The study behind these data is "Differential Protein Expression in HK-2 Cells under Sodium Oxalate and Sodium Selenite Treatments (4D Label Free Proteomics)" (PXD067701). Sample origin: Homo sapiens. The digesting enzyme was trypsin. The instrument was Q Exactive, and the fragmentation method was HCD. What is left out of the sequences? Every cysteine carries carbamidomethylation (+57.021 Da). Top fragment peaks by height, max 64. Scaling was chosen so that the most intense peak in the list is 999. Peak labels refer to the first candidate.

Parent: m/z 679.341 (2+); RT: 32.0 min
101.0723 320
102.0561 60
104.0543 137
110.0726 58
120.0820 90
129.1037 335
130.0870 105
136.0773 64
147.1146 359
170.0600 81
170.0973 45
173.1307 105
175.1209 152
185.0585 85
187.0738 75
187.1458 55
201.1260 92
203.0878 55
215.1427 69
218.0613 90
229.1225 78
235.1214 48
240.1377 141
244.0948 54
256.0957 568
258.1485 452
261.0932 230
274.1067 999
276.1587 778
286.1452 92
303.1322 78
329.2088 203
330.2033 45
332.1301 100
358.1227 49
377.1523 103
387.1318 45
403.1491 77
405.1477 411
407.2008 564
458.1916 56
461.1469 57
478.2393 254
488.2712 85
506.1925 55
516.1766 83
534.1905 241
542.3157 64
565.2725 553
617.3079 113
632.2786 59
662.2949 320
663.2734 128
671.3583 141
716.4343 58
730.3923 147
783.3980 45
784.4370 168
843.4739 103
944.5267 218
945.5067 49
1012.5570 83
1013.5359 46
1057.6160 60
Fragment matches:
Imm-Q	101.0723
Imm-E	102.0561
y1	175.1209
b2	218.0613
b4	461.1469
y5	542.3157
y6	671.3583
y7	784.4370
y9	1012.5570
Proposed peptide: GCQDILENVPGR 80%
Observed mass: 1356.667 Da